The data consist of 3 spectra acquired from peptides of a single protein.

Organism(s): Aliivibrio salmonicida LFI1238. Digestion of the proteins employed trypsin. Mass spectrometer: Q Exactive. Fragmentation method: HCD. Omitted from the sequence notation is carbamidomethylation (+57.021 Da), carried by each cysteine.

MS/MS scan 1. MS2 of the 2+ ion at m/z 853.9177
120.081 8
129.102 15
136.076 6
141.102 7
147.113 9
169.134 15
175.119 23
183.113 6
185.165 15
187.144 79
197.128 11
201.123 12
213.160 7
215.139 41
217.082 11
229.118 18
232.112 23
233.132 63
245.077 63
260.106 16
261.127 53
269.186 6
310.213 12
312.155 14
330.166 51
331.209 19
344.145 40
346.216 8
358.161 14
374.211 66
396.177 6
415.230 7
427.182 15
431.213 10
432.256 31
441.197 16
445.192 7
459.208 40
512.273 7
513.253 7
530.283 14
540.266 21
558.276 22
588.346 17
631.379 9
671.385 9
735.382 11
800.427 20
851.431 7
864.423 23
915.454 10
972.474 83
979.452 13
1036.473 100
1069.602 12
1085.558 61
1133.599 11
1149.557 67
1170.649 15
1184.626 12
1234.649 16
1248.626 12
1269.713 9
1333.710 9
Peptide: TLDEVLGDEM[Oxidation]GVTGVR (confidence 0.99)
Explained peaks: y1 175.119; VT-H2O internal 183.113; VL-CO internal 185.165; a2 187.144; b2-H2O 197.128; VT internal 201.123; VL internal 213.160; b2 215.139; DE-CO internal 217.082; LD internal 229.118; DE internal 245.077; b3-H2O 312.155; b3 330.166; y3 331.209; DEV internal 344.145; LDE internal 358.161; y4-NH3 415.230; a4 431.213; y4 432.256; b4-H2O 441.197; b4 459.208; a5 530.283; b5-H2O 540.266; b5 558.276; y6 588.346; y7-CH4SO 671.385; y7 735.382; y8-CH4SO 800.427; y8 864.423; y9-CH4SO 915.454; y10-CH4SO 972.474; y9 979.452; y10 1036.473; y11-CH4SO 1085.558; y11 1149.557; y12-CH4SO 1184.626; y12 1248.626

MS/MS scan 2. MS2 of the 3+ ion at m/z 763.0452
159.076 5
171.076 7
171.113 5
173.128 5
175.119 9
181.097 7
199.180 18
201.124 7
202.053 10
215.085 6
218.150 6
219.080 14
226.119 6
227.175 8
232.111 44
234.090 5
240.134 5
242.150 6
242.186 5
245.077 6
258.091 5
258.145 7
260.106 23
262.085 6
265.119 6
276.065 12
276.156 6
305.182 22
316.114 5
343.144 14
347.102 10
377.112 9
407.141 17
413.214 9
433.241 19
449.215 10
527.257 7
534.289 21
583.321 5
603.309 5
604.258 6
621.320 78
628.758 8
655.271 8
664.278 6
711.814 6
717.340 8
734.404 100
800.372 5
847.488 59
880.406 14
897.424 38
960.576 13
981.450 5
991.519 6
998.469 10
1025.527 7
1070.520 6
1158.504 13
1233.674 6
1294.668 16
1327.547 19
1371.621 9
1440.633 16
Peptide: LKGDSSEYTCDALIISTGASAK (confidence 0.99)
Explained peaks: TG internal 159.076; LI-CO internal 199.180; y2-NH3 201.124; y2 218.150; LI internal 227.175; TC-CO internal 234.090; b2 242.186; TC internal 262.085; YT internal 265.119; CD internal 276.065; y3 305.182; CDA internal 347.102; TCD internal 377.112; y5 433.241; y6 534.289; y7-H2O 603.309; y7 621.320; b11 2+ 628.758; b12-H2O 2+ 655.271; b12 2+ 664.278; b13-H2O 2+ 711.814; b7 717.340; y8 734.404; y9 847.488; b8 880.406; y10 960.576; b9 981.450; b12 1327.547; b13 1440.633

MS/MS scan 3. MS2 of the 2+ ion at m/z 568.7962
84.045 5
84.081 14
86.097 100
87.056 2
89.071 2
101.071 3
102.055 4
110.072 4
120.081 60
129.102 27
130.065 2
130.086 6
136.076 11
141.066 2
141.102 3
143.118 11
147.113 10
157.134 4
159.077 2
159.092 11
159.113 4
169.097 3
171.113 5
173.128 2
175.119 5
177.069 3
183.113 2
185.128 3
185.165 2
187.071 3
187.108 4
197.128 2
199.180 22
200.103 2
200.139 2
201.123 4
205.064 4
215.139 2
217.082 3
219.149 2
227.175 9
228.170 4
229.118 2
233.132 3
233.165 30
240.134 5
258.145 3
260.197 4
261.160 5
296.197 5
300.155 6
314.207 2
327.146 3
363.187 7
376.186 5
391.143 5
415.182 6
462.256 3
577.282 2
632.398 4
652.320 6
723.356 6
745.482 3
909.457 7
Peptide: FLDALDVKES (confidence 0.99)
Explained peaks: imm. E-H2O 84.045; imm. K-NH3 84.081; imm. L/I 86.097; imm. E 102.055; imm. F 120.081; AL-CO internal 157.134; DA-CO internal 159.077; AL internal 185.128; DA internal 187.071; LD-CO internal 201.123; y2-H2O 217.082; VK internal 228.170; LD internal 229.118; a2 233.165; KE-H2O internal 240.134; KE internal 258.145; b2 261.160; LDA internal 300.155; y3 363.187; b3 376.186; DALD internal 415.182; y4 462.256; y5 577.282
Probably mixed in: ILSVAGAYWR [z=2] - y1 175.119; b2 227.175; b3 314.207; y5 652.320; y6 723.356; y8 909.457

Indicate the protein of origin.
Thioredoxin reductase (trxB, B6ENM9).

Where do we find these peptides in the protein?
LKGDSSEYTCDALIISTGASAK (97-118), TLDEVLGDEMGVTGVR (207-222), FLDALDVKES (312-321).

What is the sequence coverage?
Of the 321 residues in the protein, the peptides cover 48, or 15%.